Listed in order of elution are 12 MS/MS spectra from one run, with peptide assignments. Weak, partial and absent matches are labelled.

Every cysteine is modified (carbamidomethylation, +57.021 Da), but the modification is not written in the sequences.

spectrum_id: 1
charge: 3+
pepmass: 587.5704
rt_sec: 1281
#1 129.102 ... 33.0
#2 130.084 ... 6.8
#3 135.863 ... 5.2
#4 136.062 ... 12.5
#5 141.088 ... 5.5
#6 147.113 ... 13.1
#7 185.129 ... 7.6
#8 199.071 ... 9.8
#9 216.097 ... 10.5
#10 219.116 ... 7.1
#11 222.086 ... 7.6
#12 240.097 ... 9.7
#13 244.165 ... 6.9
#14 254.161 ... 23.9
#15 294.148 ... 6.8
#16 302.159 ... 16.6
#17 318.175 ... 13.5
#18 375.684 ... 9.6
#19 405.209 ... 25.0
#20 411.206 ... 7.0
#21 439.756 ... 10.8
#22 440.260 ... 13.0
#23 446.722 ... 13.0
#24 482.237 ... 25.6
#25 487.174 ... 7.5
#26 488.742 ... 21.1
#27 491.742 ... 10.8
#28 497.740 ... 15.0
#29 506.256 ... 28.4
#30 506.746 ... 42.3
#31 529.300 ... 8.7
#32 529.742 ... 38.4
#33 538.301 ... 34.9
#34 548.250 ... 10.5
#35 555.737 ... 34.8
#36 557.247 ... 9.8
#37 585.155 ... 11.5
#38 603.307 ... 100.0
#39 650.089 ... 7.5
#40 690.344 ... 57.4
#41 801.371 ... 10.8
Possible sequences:
1) SQS(ph)SDTEQQSPTSGGGK [uncertain]
2) SQSS(ph)DTEQQSPTSGGGK [outside chance]
Protein match: Eukaryotic translation initiation factor 4B (EIF4B, P23588)
Location: 495-511
Observed mass: 1759.689 Da
Fragment matches for the leading candidate: 129.102 is y(1)-H2O, 130.084 is y(1)-NH3, 147.113 is y(1), 199.071 is b(2)-NH3, 216.097 is b(2), 302.159 is y(7)(2+), 318.175 is y(4), 405.209 is y(5), 487.174 is b(5)-H3PO4, 506.256 is y(6), 529.742 is y(11)-NH3(2+), 585.155 is b(5), 603.307 is y(7), 690.344 is y(8), 801.371 is y(9)-NH3

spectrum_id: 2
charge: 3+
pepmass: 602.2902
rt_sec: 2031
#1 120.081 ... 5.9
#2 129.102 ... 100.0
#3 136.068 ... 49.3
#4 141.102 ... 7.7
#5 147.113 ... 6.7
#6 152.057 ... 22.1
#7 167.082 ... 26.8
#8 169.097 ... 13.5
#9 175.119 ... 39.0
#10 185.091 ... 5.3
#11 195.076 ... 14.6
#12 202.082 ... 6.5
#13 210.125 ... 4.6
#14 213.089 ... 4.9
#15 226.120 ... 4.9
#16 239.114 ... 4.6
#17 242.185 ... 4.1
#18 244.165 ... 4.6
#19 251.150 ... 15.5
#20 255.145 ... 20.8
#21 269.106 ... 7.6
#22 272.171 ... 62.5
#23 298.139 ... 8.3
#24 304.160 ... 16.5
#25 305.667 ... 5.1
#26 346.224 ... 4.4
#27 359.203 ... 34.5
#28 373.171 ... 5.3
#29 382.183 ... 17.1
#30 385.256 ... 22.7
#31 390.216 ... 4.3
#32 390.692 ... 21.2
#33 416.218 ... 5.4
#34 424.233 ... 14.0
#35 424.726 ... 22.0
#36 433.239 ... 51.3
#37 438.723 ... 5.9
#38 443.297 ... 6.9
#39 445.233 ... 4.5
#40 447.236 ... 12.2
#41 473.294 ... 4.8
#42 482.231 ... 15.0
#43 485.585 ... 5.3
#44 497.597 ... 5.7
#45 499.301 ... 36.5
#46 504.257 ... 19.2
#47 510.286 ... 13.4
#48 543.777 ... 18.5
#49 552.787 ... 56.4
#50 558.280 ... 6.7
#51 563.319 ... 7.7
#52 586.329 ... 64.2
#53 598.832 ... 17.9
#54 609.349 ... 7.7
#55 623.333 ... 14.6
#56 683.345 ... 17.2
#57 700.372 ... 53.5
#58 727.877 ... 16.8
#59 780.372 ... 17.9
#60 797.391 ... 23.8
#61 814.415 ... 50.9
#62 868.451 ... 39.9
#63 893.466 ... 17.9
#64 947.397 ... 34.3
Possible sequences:
1) KLMHS(ph)NSLNNSNIPR [favoured]
2) KLMHSNS(ph)LNNSNIPR [outside chance]
Protein match: 3',5'-cyclic-AMP phosphodiesterase 4A (PDE4A, P27815)
Location: 340-354
Observed mass: 1803.849 Da
Fragment matches for the leading candidate: 175.119 is y(1), 242.185 is b(2), 255.145 is y(2)-NH3, 272.171 is y(2), 385.256 is y(3), 390.692 is b(7)-H3PO4(2+), 447.236 is b(8)-H3PO4(2+), 499.301 is y(4), 504.257 is b(9)-H3PO4(2+), 510.286 is b(4), 586.329 is y(5), 683.345 is y(6)-NH3, 700.372 is y(6), 780.372 is b(7)-H3PO4, 797.391 is y(7)-NH3, 814.415 is y(7), 893.466 is b(8)-H3PO4

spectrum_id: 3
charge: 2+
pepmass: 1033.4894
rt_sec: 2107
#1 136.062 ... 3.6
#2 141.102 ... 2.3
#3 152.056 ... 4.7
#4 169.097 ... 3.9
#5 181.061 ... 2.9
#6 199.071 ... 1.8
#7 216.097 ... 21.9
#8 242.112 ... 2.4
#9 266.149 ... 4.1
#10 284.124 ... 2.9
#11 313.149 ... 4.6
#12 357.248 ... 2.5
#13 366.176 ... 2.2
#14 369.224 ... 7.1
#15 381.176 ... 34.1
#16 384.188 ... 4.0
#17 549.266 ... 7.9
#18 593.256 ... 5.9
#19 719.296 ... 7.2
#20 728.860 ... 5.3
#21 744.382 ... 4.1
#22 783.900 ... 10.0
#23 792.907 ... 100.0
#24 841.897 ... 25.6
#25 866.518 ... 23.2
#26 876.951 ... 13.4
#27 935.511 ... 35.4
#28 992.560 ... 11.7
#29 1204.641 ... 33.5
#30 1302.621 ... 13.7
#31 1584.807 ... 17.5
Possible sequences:
1) SQPAPPADPDGS(ph)PGGAARPIK [probable]
Calculated monoisotopic mass: 2064.9630 Da
Protein match: Protein lyl-1 (LYL1, P12980)
Location: 249-269
Observed mass: 2064.964 Da
Fragment matches: 141.102 is internal PA-CO, 169.097 is internal PA, 199.071 is b(2)-NH3, 216.097 is b(2), 266.149 is internal PAP, 284.124 is internal PAD, 313.149 is b(3), 357.248 is y(3), 366.176 is b(4)-H2O, 381.176 is internal PPAD, 384.188 is b(4), 549.266 is internal PAPPAD, 593.256 is internal PPADPD, 744.382 is y(16)-H3PO4(2+), 792.907 is y(17)-H3PO4(2+), 841.897 is y(17)(2+), 866.518 is y(9), 876.951 is y(19)-H3PO4(2+), 992.560 is y(11)-H3PO4, 1204.641 is y(13)-H3PO4, 1302.621 is y(13), 1584.807 is y(17)-H3PO4

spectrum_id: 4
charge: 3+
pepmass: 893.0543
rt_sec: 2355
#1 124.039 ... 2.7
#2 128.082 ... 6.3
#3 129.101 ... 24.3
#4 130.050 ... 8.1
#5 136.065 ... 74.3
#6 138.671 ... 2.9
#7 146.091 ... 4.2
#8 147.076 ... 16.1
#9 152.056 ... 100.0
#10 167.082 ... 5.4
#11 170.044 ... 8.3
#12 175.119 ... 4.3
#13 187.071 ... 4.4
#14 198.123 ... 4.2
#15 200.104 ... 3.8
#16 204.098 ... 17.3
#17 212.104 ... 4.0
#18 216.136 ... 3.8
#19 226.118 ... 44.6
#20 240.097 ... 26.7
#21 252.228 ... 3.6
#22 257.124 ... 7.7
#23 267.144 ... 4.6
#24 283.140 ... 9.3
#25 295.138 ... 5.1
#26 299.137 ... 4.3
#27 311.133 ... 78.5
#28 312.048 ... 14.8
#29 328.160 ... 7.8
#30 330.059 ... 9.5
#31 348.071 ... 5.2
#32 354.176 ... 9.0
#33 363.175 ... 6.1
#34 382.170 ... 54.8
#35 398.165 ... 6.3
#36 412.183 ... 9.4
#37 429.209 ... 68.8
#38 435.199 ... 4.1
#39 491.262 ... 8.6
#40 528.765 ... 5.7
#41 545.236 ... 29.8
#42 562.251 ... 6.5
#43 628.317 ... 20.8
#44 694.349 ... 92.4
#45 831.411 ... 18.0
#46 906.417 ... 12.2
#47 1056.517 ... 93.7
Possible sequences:
1) QQAAYYAQTS(ph)PQGM(ox)PQHPPAPQGQ [favoured]
2) QQAAYYAQT(ph)SPQGM(ox)PQHPPAPQGQ [outside chance]
Protein match: Far upstream element-binding protein 1 (FUBP1, Q96AE4)
Location: 621-644
Observed mass: 2676.141 Da
Fragment matches for the leading candidate: 130.050 is y(1)-NH3, 147.076 is y(1), 187.071 is y(2)-NH3, 198.123 is internal PQ-CO, 200.104 is internal QA, 204.098 is y(2), 226.118 is internal PQ, 240.097 is b(2)-NH3, 257.124 is b(2), 283.140 is internal PQG, 311.133 is b(3)-NH3, 328.160 is b(3), 354.176 is internal APQG, 363.175 is internal PQH, 382.170 is b(4)-NH3, 412.183 is y(4)-NH3, 429.209 is y(4), 491.262 is internal PPAPQ, 528.765 is y(10)(2+), 545.236 is b(5)-NH3, 628.317 is internal PQHPPA, 694.349 is y(7), 831.411 is y(8), 906.417 is b(8)-H2O, 1056.517 is y(10)

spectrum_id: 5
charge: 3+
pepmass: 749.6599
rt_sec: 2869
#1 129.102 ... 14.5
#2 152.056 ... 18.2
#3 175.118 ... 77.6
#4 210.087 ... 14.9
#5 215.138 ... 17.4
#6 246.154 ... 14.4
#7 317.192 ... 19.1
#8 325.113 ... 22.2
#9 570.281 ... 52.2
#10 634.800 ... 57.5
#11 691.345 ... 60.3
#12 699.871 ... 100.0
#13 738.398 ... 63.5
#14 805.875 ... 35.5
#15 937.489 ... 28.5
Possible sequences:
1) (pyro)-QSLS(ph)SADNLESDAQGHQVAAR [uncertain]
2) (pyro)-QS(ph)LSSADNLESDAQGHQVAAR [outside chance]
3) (pyro)-QSLSS(ph)ADNLESDAQGHQVAAR [outside chance]
Protein match: Brefeldin A-inhibited guanine nucleotide-exchange protein 2 (ARFGEF2, Q9Y6D5)
Location: 345-365
Observed mass: 2245.958 Da
Fragment matches for the leading candidate: 175.118 is y(1), 246.154 is y(2), 317.192 is y(3), 570.281 is y(11)(2+), 634.800 is y(12)(2+), 691.345 is y(13)(2+), 738.398 is y(7), 805.875 is y(15)(2+), 937.489 is y(9)

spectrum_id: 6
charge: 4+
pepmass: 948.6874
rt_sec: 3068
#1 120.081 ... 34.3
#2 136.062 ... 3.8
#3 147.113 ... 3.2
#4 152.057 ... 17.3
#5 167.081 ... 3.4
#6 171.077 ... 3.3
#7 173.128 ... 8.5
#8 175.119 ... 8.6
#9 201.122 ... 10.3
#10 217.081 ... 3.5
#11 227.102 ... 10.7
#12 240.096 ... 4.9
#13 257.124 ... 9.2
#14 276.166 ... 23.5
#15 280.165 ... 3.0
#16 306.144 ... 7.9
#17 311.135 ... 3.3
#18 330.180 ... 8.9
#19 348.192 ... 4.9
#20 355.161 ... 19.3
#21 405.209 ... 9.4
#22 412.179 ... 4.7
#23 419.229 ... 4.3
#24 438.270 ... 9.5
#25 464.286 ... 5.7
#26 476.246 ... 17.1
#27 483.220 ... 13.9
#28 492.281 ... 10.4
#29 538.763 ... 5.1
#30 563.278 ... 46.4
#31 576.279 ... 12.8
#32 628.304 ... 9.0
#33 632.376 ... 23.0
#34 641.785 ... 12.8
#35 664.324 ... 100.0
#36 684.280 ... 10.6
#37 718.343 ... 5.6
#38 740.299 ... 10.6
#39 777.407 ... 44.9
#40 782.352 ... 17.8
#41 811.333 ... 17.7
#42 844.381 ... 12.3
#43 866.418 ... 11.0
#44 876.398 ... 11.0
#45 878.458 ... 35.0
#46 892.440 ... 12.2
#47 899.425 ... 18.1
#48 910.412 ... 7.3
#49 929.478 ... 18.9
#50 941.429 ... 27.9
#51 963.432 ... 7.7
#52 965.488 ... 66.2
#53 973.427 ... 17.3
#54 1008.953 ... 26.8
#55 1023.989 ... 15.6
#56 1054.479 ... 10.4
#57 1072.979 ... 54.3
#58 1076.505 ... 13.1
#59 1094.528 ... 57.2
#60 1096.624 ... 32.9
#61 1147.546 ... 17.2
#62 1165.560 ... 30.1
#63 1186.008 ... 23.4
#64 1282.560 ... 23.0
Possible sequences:
1) LSFASETPLEKEPHS(ph)PADQPEQQAESTLTSAETR [uncertain]
2) LSFASET(ph)PLEKEPHSPADQPEQQAESTLTSAETR [outside chance]
3) LSFAS(ph)ETPLEKEPHSPADQPEQQAESTLTSAETR [outside chance]
Protein match: Zinc finger protein 106 (ZNF106, Q9H2Y7)
Location: 1314-1347
Observed mass: 3790.720 Da
Fragment matches for the leading candidate: 120.081 is immonium F, 173.128 is a(2), 175.119 is y(1), 201.122 is b(2), 217.081 is internal SE, 227.102 is internal EP, 257.124 is internal QQ, 276.166 is y(2), 306.144 is internal SFA, 330.180 is b(3)-H2O, 348.192 is b(3), 355.161 is internal QPE, 405.209 is y(3), 412.179 is internal PADQ, 419.229 is b(4), 476.246 is y(4), 483.220 is internal QPEQ, 538.763 is y(10)-H2O(2+), 563.278 is y(5), 664.324 is y(6), 718.343 is b(7)-H2O, 777.407 is y(7), 876.398 is b(23)(3+), 878.458 is y(8), 965.488 is y(9), 1008.953 is b(18)(2+), 1023.989 is b(19)-H3PO4(2+), 1072.979 is b(19)(2+), 1094.528 is y(10), 1147.546 is y(11)-H2O, 1165.560 is y(11)

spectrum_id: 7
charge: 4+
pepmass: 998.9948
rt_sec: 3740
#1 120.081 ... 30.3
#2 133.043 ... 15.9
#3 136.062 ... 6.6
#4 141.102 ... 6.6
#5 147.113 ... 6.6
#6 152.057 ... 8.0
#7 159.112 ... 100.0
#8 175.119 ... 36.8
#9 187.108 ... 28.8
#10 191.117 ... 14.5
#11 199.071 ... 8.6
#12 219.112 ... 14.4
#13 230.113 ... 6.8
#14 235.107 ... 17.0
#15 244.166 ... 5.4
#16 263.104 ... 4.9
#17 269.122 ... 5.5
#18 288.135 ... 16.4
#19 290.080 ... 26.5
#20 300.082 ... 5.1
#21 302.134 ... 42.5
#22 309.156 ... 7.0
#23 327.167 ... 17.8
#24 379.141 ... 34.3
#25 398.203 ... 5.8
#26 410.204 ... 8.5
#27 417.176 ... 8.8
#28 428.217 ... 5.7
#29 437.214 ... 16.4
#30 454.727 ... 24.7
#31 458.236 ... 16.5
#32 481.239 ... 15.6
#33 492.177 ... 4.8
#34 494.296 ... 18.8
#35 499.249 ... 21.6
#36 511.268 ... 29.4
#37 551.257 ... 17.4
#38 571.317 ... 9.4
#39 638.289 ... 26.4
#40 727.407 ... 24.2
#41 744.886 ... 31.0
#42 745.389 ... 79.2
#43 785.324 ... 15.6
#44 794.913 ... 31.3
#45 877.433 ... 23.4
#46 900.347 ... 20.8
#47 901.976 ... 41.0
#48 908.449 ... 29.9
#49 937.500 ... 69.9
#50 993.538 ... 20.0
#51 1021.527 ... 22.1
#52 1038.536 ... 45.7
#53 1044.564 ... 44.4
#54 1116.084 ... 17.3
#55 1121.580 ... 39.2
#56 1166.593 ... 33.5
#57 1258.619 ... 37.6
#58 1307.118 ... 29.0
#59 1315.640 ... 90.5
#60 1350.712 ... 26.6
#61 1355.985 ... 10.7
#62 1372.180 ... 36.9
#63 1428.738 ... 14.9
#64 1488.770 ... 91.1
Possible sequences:
1) APTQTPTQTIILNS(ph)DDETLATLHTALQSSHGVLGPER [favoured]
2) APTQTPT(ph)QTIILNSDDETLATLHTALQSSHGVLGPER [outside chance]
3) APTQT(ph)PTQTIILNSDDETLATLHTALQSSHGVLGPER [outside chance]
4) APTQTPTQT(ph)IILNSDDETLATLHTALQSSHGVLGPER [outside chance]
Protein match: Zinc finger protein 335 (ZNF335, Q9H4Z2)
Location: 1140-1176
Observed mass: 3991.950 Da
Fragment matches for the leading candidate: 141.102 is a(2), 175.119 is y(1), 230.113 is internal TQ, 309.156 is internal PTQ-H2O, 327.167 is internal PTQ, 398.203 is b(4), 428.217 is internal PTQT, 458.236 is y(4), 481.239 is b(5)-H2O, 499.249 is b(5), 571.317 is y(5), 727.407 is y(7), 794.913 is y(15)(2+), 901.976 is y(17)(2+), 908.449 is b(9)-H2O, 937.500 is y(18)(2+), 1021.527 is b(10)-H2O, 1038.536 is y(10), 1044.564 is y(20)(2+), 1166.593 is y(11), 1258.619 is y(24)-H3PO4(2+), 1315.640 is y(25)-H3PO4(2+), 1350.712 is y(13), 1372.180 is y(26)-H3PO4(2+), 1428.738 is y(27)-H3PO4(2+)

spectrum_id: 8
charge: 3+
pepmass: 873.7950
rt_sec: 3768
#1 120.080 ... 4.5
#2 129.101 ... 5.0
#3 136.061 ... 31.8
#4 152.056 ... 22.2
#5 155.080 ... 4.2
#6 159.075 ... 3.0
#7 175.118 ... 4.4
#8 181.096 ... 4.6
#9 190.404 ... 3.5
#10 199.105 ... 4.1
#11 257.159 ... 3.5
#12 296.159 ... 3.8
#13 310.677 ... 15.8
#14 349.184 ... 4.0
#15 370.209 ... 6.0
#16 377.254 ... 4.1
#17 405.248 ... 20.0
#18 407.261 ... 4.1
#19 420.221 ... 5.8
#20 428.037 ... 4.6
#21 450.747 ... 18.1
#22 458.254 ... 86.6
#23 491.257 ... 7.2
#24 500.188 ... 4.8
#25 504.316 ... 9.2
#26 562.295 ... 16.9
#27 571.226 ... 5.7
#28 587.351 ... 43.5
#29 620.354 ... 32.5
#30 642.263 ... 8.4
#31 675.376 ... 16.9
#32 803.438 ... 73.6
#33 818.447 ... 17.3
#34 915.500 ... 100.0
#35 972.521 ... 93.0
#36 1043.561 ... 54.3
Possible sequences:
1) T(ph)PPAAAALGAPPPLVTAAGPPTPPGPPR [probable]
Calculated monoisotopic mass: 2618.3622 Da
Protein match: Fibrosin-1-like protein (FBRSL1, Q9HCM7)
Location: 989-1016
Observed mass: 2618.363 Da
Fragment matches: 155.080 is internal GP, 175.118 is y(1), 181.096 is b(2)-H3PO4, 199.105 is internal PT, 296.159 is internal PPT, 310.677 is y(6)(2+), 349.184 is b(4)-H3PO4, 405.248 is internal PPPL, 407.261 is internal PPLV, 420.221 is b(5)-H3PO4, 458.254 is y(9)(2+), 491.257 is b(6)-H3PO4, 500.188 is b(5)-H2O, 504.316 is internal PPPLV, 562.295 is b(7)-H3PO4, 571.226 is b(6)-H2O, 620.354 is y(6), 642.263 is b(7)-H2O, 675.376 is b(8)-H3PO4, 803.438 is b(10)-H3PO4, 818.447 is y(8), 915.500 is y(9), 972.521 is y(10), 1043.561 is y(11)

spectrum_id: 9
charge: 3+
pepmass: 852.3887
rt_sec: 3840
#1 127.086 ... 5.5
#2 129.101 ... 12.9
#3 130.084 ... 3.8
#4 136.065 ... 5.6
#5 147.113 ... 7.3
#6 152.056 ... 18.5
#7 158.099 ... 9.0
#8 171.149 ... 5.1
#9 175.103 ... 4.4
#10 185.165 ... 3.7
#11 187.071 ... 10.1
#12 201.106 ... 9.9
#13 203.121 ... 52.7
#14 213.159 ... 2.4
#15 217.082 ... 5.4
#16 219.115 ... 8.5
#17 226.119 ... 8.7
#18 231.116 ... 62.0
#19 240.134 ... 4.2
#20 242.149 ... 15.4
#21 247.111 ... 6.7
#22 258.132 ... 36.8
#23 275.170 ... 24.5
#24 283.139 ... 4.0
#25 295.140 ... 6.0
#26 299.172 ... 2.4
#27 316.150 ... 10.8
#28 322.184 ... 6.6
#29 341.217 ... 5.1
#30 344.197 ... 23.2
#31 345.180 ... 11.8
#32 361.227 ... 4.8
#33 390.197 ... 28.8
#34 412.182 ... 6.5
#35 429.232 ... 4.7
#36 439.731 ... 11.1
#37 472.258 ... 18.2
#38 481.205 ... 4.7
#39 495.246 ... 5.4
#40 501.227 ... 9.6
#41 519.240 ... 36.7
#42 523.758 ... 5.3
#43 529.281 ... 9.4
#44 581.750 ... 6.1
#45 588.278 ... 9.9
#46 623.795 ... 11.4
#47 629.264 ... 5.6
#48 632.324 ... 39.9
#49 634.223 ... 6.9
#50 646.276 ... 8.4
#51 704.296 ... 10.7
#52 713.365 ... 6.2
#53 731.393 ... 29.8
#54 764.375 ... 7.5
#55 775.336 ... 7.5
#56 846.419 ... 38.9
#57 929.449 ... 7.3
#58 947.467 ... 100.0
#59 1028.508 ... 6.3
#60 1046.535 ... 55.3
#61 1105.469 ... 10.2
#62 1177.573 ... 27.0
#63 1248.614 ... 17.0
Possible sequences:
1) MVIQGPSS(ph)PQGEAM(ox)VTDVLEDQK [probable]
2) MVIQGPSS(ph)P(ox)QGEAMVTDVLEDQK [outside chance]
Calculated monoisotopic mass: 2554.1332 Da
Protein match: TP53-binding protein 1 (TP53BP1, Q12888)
Location: 1107-1129
Observed mass: 2554.144 Da
Fragment matches for the leading candidate: 129.101 is y(1)-H2O, 130.084 is y(1)-NH3, 147.113 is y(1), 185.165 is internal VI-CO, 187.071 is internal GE, 203.121 is a(2), 213.159 is internal VI, 217.082 is internal TD, 219.115 is internal M(ox)V-CO, 226.119 is internal PQ, 231.116 is b(2), 242.149 is internal IQ, 247.111 is internal M(ox)V, 275.170 is y(2), 283.139 is internal QGP, 299.172 is internal IQG, 316.150 is internal VTD, 341.217 is internal VIQ, 344.197 is b(3), 390.197 is y(3), 412.182 is internal PQGE, 429.232 is internal TDVL, 472.258 is b(4), 501.227 is y(4)-H2O, 519.240 is y(4), 529.281 is b(5), 588.278 is y(10)-H2O(2+), 632.324 is y(5), 634.223 is internal PSS(ph)PQG, 713.365 is b(7), 731.393 is y(6), 846.419 is y(7), 929.449 is y(8)-H2O, 947.467 is y(8), 1046.535 is y(9), 1105.469 is b(10)

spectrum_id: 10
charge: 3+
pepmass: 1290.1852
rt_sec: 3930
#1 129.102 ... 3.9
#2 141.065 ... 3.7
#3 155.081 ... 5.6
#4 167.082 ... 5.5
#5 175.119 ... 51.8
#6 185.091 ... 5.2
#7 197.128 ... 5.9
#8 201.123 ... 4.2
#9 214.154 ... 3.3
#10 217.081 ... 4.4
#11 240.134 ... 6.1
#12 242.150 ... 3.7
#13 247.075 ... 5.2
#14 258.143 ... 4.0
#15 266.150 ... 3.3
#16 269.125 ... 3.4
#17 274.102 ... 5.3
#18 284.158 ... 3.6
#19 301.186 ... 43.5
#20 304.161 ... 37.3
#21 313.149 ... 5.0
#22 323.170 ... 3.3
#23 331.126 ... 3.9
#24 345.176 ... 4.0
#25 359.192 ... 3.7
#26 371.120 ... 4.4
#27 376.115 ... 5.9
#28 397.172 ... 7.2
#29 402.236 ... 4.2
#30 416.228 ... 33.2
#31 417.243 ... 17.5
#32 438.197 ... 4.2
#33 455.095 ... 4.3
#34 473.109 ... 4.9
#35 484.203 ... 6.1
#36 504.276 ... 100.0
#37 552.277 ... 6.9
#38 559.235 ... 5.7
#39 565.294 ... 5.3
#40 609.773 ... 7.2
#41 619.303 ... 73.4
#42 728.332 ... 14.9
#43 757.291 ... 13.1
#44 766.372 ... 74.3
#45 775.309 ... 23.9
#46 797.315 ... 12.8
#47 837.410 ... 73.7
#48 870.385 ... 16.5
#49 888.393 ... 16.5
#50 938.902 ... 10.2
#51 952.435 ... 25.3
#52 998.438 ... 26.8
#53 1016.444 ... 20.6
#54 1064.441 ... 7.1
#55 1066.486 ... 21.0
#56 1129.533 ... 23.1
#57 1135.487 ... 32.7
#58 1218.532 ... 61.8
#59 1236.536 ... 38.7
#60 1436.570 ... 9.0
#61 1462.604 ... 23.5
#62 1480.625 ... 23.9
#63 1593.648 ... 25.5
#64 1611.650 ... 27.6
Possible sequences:
1) LSGEGDTDLGALSNDGSDDGPSVMDETS(ph)NDAFDSLER [probable]
2) LSGEGDTDLGALSNDGSDDGPSVMDET(ph)SNDAFDSLER [outside chance]
Calculated monoisotopic mass: 3867.5426 Da
Protein match: Zinc finger protein 609 (ZNF609, O15014)
Location: 593-629
Observed mass: 3867.534 Da
Fragment matches for the leading candidate: 155.081 is internal GP, 167.082 is internal PS-H2O, 175.119 is y(1), 185.091 is internal PS, 201.123 is b(2), 217.081 is internal DT, 240.134 is b(3)-H2O, 242.150 is internal LGA, 247.075 is internal MD, 258.143 is b(3), 266.150 is internal PSV-H2O, 274.102 is internal SGE, 284.158 is internal PSV, 304.161 is y(2), 331.126 is internal SGEG, 376.115 is internal MDE, 417.243 is y(3), 504.276 is y(4), 559.235 is b(6), 619.303 is y(5), 757.291 is b(8)-H2O, 766.372 is y(6), 775.309 is b(8), 837.410 is y(7), 870.385 is b(9)-H2O, 888.393 is b(9), 952.435 is y(8), 998.438 is b(11)-H2O, 1016.444 is b(11), 1066.486 is y(9), 1129.533 is b(12), 1236.536 is y(11)-H3PO4, 1480.625 is y(13)-H3PO4, 1611.650 is y(14)-H3PO4

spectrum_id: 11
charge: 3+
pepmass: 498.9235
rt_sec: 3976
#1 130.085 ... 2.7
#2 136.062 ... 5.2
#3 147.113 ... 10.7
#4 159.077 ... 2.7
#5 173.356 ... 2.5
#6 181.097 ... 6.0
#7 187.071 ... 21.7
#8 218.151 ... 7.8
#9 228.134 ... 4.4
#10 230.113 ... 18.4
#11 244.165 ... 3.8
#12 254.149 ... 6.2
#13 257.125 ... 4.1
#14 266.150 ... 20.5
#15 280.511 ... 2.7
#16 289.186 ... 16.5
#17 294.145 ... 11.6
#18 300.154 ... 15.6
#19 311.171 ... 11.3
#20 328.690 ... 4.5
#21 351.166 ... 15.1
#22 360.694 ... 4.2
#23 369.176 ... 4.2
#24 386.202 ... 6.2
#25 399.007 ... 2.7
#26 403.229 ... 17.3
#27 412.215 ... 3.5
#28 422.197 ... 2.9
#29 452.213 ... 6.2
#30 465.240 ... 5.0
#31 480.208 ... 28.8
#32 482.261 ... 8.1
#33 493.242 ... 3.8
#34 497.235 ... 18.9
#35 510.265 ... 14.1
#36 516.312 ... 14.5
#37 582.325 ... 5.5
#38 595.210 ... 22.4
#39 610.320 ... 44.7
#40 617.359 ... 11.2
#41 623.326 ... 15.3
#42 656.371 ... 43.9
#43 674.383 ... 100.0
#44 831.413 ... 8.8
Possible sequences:
1) QS(ph)LGELIGTLNAAK [secure]
Calculated monoisotopic mass: 1493.7491 Da
Protein match: Triosephosphate isomerase (TPI1, P60174)
Location: 20-33
Observed mass: 1493.749 Da
Fragment matches: 130.085 is y(1)-NH3, 147.113 is y(1), 159.077 is internal GT, 187.071 is internal GE, 218.151 is y(2), 228.134 is internal LN, 257.125 is internal NAA, 289.186 is y(3), 300.154 is internal LGE, 311.171 is b(3)-H3PO4, 328.690 is y(7)-H2O(2+), 386.202 is y(4)-NH3, 403.229 is y(4), 493.242 is precursor-NH3(3+), 497.235 is b(5)-H3PO4, 516.312 is y(5), 595.210 is b(5), 610.320 is b(6)-H3PO4, 617.359 is y(6), 656.371 is y(7)-H2O, 674.383 is y(7)

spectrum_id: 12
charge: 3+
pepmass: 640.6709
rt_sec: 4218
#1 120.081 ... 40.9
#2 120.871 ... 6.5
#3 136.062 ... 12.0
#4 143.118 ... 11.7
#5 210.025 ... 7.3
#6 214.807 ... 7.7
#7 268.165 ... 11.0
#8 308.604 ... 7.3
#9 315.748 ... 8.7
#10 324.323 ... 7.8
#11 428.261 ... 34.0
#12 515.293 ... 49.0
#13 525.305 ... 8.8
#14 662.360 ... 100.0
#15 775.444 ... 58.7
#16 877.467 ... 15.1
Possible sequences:
1) GLPLGSAVSS(ph)PVLFSPVGR [favoured]
2) GLPLGSAVS(ph)SPVLFSPVGR [outside chance]
Protein match: Nuclear pore complex protein Nup133 (NUP133, Q8WUM0)
Location: 36-54
Observed mass: 1918.991 Da
Fragment matches for the leading candidate: 120.081 is immonium F, 143.118 is a(2), 268.165 is b(3), 428.261 is y(4), 515.293 is y(5), 525.305 is b(6), 662.360 is y(6), 775.444 is y(7)

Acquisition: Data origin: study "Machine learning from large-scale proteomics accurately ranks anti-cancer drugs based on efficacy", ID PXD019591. Sample: Homo sapiens. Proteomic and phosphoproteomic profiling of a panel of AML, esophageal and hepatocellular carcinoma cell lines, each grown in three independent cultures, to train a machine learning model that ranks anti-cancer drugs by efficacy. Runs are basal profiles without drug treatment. Recorded for this sample: material: cancer cell line. Digestion enzyme: trypsin. These spectra were measured on Q Exactive Plus.